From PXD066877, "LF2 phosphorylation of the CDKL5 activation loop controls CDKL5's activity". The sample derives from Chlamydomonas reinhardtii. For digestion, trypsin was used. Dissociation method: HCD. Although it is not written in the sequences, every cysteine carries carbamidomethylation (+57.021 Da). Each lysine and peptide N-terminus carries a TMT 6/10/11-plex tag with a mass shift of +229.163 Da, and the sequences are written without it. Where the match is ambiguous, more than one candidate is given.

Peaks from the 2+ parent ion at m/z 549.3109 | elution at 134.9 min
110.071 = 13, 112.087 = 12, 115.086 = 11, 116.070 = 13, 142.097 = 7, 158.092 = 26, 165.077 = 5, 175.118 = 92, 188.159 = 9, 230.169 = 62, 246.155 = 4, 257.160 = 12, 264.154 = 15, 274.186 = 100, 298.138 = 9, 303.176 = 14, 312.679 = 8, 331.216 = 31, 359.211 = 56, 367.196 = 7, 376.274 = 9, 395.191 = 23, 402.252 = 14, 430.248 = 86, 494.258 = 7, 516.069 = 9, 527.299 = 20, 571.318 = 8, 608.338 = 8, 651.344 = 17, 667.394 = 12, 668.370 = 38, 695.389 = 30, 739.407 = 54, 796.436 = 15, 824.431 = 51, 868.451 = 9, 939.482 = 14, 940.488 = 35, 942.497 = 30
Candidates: {"EAPPAEVR": "firm, 99%"}
Calculated mass: 1096.6080 Da | Protein match: Uncharacterized protein (CHLRE_12g555950v5, A0A2K3D5V4) | Protein's organism: Chlamydomonas reinhardtii | Order not shown by the fragments: P4-A5
Annotation:
| m/z | ion |
|---|---|
| 274.186 | y2 |
| 175.118 | y1 |
| 430.248 | b2 |
| 230.169 | tag ion |
| 359.211 | b1 |
| 739.407 | y7 |
| 824.431 | b6 |
| 668.370 | y6 |
| 331.216 | a1 |
| 695.389 | b5 |
| 158.092 | y1-17 |
| 395.191 | PPAE internal |
| 527.299 | b3 |
| 651.344 | y6-17 |
| 796.436 | a6 |
| 402.252 | a2 |
| 257.160 | y2-17 |
| 112.087 | immonium R-17 |
| 667.394 | a5 |
| 298.138 | PAE internal |
| 571.318 | y5 |
| 494.258 | PPAEV internal |